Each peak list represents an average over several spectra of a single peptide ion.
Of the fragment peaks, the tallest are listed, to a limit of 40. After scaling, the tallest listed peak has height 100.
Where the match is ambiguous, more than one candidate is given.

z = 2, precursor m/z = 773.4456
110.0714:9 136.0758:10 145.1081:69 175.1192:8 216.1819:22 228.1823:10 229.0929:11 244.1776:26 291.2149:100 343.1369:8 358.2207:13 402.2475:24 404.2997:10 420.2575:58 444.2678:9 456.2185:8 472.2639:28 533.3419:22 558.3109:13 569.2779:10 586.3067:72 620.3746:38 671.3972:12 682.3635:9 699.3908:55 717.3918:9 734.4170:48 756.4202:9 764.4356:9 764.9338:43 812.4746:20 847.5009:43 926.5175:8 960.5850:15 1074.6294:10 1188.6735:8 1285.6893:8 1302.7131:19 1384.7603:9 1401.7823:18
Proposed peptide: [+144.1021]-VNNNLLNSIEK[+144.1021]
Reliability: 0.99
Alternatives: none in contention
Modifications: an iTRAQ 4-plex tag on the N-terminus and an iTRAQ 4-plex tag on K11
Formula: C61[13C]6H116N18[15N]2O21
Residues whose order the peaks leave open: none
Peak identities: y1 (291.21), b4 (586.31), cleaved tag (145.11), y2 (420.26), b5 (699.39), y5 (734.42), p-NH3++ (764.93), y6 (847.50), y4 (620.37), b3 (472.26), b1 (244.18), y2-H2O (402.25), y3 (533.34), a1 (216.18), b6 (812.47), y10 (1302.71), y7 (960.59), a4 (558.31), b2 (358.22), a5 (671.40), internal NN (229.09), b4-NH3 (569.28), y8 (1074.63), b5-NH3 (682.36), p-H2O++ (764.44), a3 (444.27), y5-NH3 (717.39), y10-NH3 (1285.69), internal NNNL (456.22), b7 (926.52), y9 (1188.67), internal NNN (343.14)

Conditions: The material is from Plasmodium falciparum. Fragmentation: HCD.